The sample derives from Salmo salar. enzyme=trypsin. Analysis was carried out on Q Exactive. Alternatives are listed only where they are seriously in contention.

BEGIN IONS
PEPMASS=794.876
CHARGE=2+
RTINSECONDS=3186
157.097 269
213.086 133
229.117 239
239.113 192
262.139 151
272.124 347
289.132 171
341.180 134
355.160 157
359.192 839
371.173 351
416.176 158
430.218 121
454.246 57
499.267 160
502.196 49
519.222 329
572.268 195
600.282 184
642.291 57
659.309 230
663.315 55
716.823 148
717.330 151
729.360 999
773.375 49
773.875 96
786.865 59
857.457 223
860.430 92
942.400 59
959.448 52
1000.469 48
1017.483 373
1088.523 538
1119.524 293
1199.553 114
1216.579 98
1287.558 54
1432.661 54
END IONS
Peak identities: 262.139 [y2 +DK] | 359.192 [y3 +P] | 519.222 [y4 +C(cam)] | 729.360 [y6 +PL] | 857.457 [y7 +K] | 1017.483 [y8 +C(cam)] | 1088.523 [y9 +A] | 1216.579 [y10 +Q] | 1432.661 [y12 +DT] | 716.823 [y12++] | 157.097 [b1 +(carb)-I] | 272.124 [b2 +D] | 572.268 [b5 +TQA] | 341.180 [y3-H2O] | 502.196 [y4-NH3] | 1000.469 [y8-NH3] | 1199.553 [y10-NH3] | 600.282 [y10-NH3++] | 355.160 [b3-H2O] | 213.086 [PD internal] | 289.132 [C(cam)K internal] | 371.173 [PLC(cam) internal] | 416.176 [DTQA internal] | 499.267 [C(cam)KPL internal] | 717.330 [y12++ iso1]
Matches:
#1 (carb)-IDTQAC(cam)KPLC(cam)PDK (0.90)
PTMs: carbamylation on the N-terminus, carbamidomethylation on C6 and carbamidomethylation on C10
Elemental formula: C65H109N19O23S2
Cleavages seen: 10 of 12
Measured neutral mass: 1587.737 Da
Residues the ladder does not order: P8-L9, D12-K13